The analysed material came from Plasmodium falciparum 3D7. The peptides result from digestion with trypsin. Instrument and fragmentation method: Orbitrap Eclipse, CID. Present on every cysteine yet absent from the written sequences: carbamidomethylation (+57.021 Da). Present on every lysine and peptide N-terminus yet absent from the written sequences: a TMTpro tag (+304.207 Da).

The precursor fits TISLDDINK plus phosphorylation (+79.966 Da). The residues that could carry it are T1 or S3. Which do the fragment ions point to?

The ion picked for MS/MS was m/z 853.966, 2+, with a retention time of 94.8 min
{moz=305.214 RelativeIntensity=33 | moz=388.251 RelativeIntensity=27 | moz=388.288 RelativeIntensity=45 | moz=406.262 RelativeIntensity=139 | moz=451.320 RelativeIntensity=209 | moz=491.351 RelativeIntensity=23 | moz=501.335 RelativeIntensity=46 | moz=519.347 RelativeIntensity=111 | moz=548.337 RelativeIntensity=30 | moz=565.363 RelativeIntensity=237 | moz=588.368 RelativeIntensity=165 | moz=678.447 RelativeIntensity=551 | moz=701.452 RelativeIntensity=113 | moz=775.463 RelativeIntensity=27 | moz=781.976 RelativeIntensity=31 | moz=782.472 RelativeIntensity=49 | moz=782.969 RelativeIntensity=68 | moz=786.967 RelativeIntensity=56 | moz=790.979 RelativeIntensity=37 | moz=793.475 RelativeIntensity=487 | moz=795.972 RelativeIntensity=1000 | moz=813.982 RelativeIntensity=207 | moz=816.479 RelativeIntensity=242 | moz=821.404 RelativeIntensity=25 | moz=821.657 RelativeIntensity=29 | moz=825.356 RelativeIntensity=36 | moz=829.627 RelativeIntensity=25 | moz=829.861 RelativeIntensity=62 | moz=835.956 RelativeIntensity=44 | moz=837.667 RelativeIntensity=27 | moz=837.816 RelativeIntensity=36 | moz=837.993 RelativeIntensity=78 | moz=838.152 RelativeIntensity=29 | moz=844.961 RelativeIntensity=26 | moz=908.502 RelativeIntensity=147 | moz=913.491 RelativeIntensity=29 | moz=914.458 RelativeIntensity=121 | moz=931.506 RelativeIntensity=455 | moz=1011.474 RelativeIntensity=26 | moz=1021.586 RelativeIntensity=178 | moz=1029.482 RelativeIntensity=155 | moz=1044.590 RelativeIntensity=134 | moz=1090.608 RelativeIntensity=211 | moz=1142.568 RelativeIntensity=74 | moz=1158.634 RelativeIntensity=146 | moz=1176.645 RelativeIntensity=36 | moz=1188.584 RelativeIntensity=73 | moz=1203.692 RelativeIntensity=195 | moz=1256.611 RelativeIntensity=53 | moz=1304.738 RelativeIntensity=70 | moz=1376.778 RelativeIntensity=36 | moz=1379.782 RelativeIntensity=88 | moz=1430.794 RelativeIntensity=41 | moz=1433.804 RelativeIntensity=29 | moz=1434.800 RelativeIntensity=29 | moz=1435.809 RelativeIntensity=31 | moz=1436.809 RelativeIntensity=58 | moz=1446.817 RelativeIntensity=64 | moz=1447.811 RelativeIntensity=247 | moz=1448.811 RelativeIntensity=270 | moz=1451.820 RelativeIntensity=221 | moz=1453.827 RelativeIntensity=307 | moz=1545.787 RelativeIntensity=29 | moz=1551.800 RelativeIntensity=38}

The modification lies on S3, hence TIS[Phospho]LDDINK. What is seen for b1 at 406.262, b2 at 519.347 and y7 at 1188.584 fits S3 and does not fit T1.

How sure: 99%
Peak labels: 678.447 y3, 793.475 y4, 931.506 b6-H3PO4, 816.479 b5-H3PO4, 565.363 y2, 1090.608 y7-H3PO4, 451.320 y1, 1203.692 y8-H3PO4, 1021.586 y6, 588.368 b3-H3PO4, 1029.482 b6, 908.502 y5, 1158.634 b8-H3PO4, 406.262 b1, 1044.590 b7-H3PO4, 914.458 b5, 701.452 b4-H3PO4, 519.347 b2, 1142.568 b7, 1188.584 y7, 1256.611 b8, 501.335 b2-H2O, 305.214 whole tag, 548.337 y2-NH3, 775.463 y4-H2O, 844.961 p-H2O^2, 1011.474 b6-H2O, 491.351 a2